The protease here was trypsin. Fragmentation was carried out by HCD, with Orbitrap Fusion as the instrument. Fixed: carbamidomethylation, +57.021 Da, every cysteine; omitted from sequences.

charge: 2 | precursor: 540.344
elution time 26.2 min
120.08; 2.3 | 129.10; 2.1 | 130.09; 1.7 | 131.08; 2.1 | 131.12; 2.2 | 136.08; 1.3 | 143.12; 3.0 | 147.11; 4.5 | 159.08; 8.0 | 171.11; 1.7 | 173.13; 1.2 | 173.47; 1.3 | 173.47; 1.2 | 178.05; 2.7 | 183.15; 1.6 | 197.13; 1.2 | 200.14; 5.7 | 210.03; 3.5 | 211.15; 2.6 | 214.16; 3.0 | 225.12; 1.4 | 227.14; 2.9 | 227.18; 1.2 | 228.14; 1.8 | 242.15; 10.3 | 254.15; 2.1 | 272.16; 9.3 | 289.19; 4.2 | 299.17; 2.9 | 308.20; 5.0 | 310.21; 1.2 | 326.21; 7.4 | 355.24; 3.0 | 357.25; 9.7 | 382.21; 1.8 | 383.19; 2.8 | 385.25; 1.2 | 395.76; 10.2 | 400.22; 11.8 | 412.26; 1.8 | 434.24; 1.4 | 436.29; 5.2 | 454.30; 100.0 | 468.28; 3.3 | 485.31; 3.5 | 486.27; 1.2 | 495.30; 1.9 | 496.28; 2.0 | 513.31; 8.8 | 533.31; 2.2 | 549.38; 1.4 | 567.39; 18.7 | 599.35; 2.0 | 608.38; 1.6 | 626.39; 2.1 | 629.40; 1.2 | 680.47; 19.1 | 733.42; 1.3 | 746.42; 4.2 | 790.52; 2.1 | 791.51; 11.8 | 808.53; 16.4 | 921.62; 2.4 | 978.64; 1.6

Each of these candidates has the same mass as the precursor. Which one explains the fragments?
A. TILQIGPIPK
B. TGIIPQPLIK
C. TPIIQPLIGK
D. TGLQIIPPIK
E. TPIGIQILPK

Candidate D: TGLQIIPPIK. b and y ion matches: 5 for A, 7 for B, 2 for C, 13 for D and 3 for E.

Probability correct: 99%
Assigned peaks:
- y1-H2O, 129.10
- y1-NH3, 130.09
- a2, 131.08
- int(GL-CO), 143.12
- y1, 147.11
- b2, 159.08
- int(GL), 171.11
- int(IP-CO), 183.15
- int(IP), 211.15
- int(LQ-CO), 214.16
- int(II), 227.18
- int(LQ), 242.15
- b3-H2O, 254.15
- b3, 272.16
- int(GLQ), 299.17
- int(IPP), 308.20
- int(LQI), 355.24
- y3, 357.25
- b4-H2O, 382.21
- b4-NH3, 383.19
- b4, 400.22
- int(GLQI), 412.26
- y4-H2O, 436.29
- y4, 454.30
- a5, 485.31
- b5-H2O, 495.30
- b5-NH3, 496.28
- b5, 513.31
- y5, 567.39
- b6-H2O, 608.38
- b6, 626.39
- y6, 680.47
- y7-NH3, 791.51
- y7, 808.53
- y8, 921.62
- y9, 978.64